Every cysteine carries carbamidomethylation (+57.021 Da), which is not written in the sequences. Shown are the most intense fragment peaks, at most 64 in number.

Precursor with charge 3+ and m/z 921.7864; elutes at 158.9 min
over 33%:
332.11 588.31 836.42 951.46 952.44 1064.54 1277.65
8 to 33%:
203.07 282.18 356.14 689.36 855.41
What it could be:
1. SDELPLAEPEEYLGGVLDFTGELNR, 0.90
Precursor error: +3.1 ppm
Explained intensity: 94%
Backbone bonds with an ion: 9 of 24
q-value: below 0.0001
From protein: Uncharacterized protein (CHLRE_12g527850v5, A8J5C3)
Position in protein: 177-201
Neutral mass: 2762.337 Da
Residues whose order the peaks leave open: S1-D2, L4-E8, P9-L13, G14-V16, G21-R25
Matched peaks: 951.46 = y8; 1277.65 = y12; 332.11 = b3; 1064.54 = y9; 836.42 = y7; 588.31 = y5; 689.36 = y6; 855.41 = b8; 203.07 = b2; 356.14 = int(EPE); 282.18 = int(PLA)

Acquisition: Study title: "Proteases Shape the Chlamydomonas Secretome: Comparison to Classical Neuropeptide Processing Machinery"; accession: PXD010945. The analysed material came from Chlamydomonas reinhardtii. Proteolysis: trypsin. The mass spectrometer was Orbitrap Fusion.